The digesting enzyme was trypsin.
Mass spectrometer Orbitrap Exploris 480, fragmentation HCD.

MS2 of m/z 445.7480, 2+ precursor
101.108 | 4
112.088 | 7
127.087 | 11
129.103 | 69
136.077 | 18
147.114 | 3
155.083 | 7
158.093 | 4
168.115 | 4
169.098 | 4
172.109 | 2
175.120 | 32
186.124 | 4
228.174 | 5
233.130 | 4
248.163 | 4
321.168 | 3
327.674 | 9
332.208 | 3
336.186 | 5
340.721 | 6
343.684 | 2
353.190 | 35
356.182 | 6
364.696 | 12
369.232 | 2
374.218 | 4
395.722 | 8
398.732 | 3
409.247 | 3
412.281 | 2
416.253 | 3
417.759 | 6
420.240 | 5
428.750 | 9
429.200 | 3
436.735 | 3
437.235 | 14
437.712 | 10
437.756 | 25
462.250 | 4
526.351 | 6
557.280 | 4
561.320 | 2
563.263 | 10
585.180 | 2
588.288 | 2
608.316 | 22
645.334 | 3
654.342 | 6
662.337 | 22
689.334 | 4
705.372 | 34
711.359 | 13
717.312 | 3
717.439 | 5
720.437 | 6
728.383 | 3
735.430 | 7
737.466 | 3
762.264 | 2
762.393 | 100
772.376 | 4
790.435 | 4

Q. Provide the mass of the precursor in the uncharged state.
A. M = (m/z − 1.00728) × 2 = 889.481 Da.

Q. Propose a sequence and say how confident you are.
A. {"KGPYAQAR": "almost certain, 99%"}

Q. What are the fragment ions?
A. 175.120 [y1], 374.218 [y3], 608.316 [y5], 705.372 [y6], 353.190 [y6²⁺], 762.393 [y7], 186.124 [b2], 645.334 [b6], 158.093 [y1-NH3], 168.115 [b2-H2O], 169.098 [b2-NH3], 101.108 [a1], 437.235 [precursor-NH3²⁺], 127.087 [internal-GP-CO], 155.083 [internal-GP], 112.088 [imm R-NH3], 136.077 [imm Y]

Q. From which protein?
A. Small ribosomal subunit protein uS19 (rpsS, A0A8S0Y1Z7), residues 7 to 14.

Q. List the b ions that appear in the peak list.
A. b2 and b6.

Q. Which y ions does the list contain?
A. y1, y3, y5, y6 and y7.